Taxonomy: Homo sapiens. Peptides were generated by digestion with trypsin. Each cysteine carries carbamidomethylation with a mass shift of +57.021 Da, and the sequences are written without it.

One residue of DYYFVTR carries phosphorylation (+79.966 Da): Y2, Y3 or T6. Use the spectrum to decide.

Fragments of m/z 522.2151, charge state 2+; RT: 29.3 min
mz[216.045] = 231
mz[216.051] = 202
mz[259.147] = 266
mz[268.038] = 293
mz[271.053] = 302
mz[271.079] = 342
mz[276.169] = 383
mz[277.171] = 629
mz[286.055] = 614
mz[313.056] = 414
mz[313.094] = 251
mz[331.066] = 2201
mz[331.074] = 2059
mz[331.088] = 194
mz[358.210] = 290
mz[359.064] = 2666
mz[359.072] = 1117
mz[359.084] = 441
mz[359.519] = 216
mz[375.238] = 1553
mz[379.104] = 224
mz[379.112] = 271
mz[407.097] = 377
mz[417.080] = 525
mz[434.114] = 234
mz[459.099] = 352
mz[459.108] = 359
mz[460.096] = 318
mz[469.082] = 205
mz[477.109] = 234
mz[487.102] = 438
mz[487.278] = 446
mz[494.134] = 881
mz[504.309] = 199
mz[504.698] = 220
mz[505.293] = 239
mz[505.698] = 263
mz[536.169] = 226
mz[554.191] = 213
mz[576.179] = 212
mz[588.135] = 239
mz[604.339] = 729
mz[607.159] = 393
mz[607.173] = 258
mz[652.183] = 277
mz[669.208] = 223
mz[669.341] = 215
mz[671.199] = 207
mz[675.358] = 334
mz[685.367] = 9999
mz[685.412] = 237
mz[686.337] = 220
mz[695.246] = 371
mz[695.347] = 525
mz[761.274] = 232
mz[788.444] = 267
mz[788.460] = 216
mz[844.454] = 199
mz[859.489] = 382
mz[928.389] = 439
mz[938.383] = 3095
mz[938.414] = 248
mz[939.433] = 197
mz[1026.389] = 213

The position is Y2, as in DY[Phospho]YFVTR. Compatible with b2 at 359.064 and y5 at 685.367: Y2. Not compatible: Y3. b2 at 359.064, y3 at 375.238 and y5 at 685.367 will fit Y2 but will not fit T6.

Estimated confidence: 0.90
Assigned peaks: 685.367 y5, 359.064 b2, 331.066 a2, 375.238 y3, 494.134 a3, 928.389 y6, 276.169 y2, 358.210 y3-NH3, 669.208 b4